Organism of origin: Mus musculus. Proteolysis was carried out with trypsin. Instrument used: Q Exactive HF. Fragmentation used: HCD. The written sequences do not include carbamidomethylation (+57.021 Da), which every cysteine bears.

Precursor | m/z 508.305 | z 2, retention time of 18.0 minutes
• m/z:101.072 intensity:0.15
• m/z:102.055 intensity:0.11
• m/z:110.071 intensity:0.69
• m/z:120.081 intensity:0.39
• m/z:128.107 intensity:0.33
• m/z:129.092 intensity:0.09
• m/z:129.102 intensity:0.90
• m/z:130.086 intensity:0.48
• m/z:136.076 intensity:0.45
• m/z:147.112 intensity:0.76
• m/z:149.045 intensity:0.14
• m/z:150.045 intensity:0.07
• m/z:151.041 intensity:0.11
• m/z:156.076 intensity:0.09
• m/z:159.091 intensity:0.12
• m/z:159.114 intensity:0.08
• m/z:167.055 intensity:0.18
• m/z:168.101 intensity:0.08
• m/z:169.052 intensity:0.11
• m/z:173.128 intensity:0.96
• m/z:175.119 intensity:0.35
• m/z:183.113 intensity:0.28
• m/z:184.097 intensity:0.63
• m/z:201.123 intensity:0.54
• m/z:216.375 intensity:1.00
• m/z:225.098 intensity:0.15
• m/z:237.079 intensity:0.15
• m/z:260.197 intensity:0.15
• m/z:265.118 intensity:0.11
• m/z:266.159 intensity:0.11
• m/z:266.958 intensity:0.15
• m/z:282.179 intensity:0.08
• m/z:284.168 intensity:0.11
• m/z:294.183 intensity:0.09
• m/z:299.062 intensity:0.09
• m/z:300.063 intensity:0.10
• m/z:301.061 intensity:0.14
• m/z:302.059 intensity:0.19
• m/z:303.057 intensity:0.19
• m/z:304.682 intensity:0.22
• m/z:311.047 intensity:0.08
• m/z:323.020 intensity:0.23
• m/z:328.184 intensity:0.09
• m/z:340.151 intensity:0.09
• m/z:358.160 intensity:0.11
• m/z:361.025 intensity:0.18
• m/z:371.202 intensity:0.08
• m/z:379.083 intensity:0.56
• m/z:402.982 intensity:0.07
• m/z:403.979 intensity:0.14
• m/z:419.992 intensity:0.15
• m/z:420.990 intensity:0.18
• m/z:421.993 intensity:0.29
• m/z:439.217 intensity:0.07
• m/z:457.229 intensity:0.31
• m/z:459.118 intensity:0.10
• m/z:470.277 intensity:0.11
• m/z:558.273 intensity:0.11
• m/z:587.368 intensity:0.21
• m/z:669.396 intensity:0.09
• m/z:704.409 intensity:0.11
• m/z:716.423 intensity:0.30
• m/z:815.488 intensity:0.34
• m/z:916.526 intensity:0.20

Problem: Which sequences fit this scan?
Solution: VTVEK[Succinyl]VIK (confidence 99%)

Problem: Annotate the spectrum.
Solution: imm. E = 102.055; y1-H2O = 129.102; y1-NH3 = 130.086; y1 = 147.112; a2 = 173.128; b2-H2O = 183.113; b2 = 201.123; y2 = 260.197; b3-H2O = 282.179; int VEK[Succinyl]-H2O = 439.217; int VEK[Succinyl] = 457.229; int TVEK[Succinyl] = 558.273; y5 = 716.423; y6 = 815.488; y7 = 916.526

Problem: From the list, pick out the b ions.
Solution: b2.

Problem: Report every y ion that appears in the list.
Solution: y1, y2, y5, y6 and y7.